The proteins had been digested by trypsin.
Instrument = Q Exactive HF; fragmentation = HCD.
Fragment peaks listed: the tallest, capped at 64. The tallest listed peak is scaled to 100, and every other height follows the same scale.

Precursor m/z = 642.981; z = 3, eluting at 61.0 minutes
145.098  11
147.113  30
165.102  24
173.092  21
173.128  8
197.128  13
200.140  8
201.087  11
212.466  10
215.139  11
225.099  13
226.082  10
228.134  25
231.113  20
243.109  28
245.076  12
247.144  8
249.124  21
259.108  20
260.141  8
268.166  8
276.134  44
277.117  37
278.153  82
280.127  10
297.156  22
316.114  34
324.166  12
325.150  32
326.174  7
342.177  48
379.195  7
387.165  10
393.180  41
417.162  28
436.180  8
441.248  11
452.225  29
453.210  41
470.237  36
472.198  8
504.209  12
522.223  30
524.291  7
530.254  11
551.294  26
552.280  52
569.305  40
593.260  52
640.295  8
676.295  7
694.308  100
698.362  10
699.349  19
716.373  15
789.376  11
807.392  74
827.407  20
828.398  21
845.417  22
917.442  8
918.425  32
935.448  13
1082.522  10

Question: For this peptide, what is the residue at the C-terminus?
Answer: That is lysine (K).

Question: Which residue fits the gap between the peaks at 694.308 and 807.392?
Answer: The residue mass of leucine or isoleucine (L/I) is 113.084, which matches the gap of 113.084.

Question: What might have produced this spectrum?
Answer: QNVQVFEFQLTAEDMK, probability 99%

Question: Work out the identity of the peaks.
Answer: 145.10 int(TA-CO); 147.11 y1; 173.09 int(TA); 197.13 int(LT-H2O); 200.14 int(VQ-CO); 201.09 int(AE); 215.14 int(LT); 225.10 b2-H2O; 226.08 b2-NH3; 228.13 int(VQ); 243.11 b2; 245.08 int(ED); 247.14 int(VF); 249.12 int(FE-CO); 259.11 int(FE-H2O); 260.14 y2-H2O; 276.13 int(FQ); 277.12 int(FE); 278.15 y2; 316.11 int(AED); 324.17 b3-H2O; 325.15 b3-NH3; 342.18 b3; 393.18 y3; 417.16 int(TAED); 441.25 int(NVQV); 452.23 b4-H2O; 453.21 b4-NH3; 470.24 b4; 504.21 y4-H2O; 522.22 y4; 551.29 b5-H2O; 552.28 b5-NH3; 569.31 b5; 593.26 y5; 676.30 y6-H2O; 694.31 y6; 698.36 b6-H2O; 699.35 b6-NH3; 716.37 b6; 789.38 y7-H2O; 807.39 y7; 827.41 b7-H2O; 845.42 b7; 917.44 y8-H2O; 918.43 y8-NH3; 935.45 y8; 1082.52 y9

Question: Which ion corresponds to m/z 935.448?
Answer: m/z 935.448 corresponds to y8, i.e. the last 8 residues (QLTAEDMK), charge 1+.